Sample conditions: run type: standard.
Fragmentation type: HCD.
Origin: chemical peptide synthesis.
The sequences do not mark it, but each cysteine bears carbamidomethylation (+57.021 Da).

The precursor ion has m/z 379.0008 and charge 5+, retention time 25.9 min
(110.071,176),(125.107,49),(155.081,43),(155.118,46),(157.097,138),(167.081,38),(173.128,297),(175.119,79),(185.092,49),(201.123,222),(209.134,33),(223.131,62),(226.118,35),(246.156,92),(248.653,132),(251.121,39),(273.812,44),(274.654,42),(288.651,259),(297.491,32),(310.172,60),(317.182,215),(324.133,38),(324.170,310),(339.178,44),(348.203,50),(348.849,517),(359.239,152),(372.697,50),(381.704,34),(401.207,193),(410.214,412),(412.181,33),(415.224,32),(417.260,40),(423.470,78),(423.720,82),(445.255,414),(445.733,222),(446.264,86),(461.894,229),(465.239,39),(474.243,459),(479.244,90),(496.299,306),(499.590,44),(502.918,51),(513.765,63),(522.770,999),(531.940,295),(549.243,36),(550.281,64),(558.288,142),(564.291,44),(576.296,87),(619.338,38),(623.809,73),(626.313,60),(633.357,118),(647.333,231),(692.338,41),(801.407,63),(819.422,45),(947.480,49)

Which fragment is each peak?
y1 at 175.119 | y2 at 246.156 | y3 at 359.239 | y4 at 496.299 | y4^2 at 248.653 | y5 at 633.357 | y5^2 at 317.182 | y6^2 at 381.704 | y7 at 819.422 | y7^2 at 410.214 | y7^3 at 273.812 | y8^2 at 445.733 | y8^3 at 297.491 | y9 at 947.480 | y9^2 at 474.243 | y10^2 at 522.770 | y10^3 at 348.849 | y11^2 at 558.288 | y12^2 at 623.809 | y13^2 at 692.338 | y13^3 at 461.894 | y14^3 at 499.590 | y15^3 at 531.940 | y16^3 at 564.291 | b2 at 201.123 | y6-18^2 at 372.697 | y7-18 at 801.407 | y7-18^2 at 401.207 | y9-18^2 at 465.239 | y10-18^2 at 513.765 | b8-18^2 at 415.224 | a2 at 173.128 | int(PG) at 155.081 | int(SP-28) at 157.097 | int(SP-18) at 167.081 | int(SP) at 185.092 | int(APG) at 226.118 | int(PLH) at 348.203 | int(PGAGE) at 412.181 | int(PPLH) at 445.255 | int(PLHM) at 479.244 | int(PGAGEH) at 549.243 | int(PLHMA) at 550.281 | int(PPLHM) at 576.296 | int(PPLHMA) at 647.333 | H immonium at 110.071

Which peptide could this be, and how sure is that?
1) LSPPLHMAPGAGEHHLAR - 99%

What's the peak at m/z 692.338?
m/z 692.338 is due to y13^2, that is, the last 13 residues (HMAPGAGEHHLAR), charge 2+.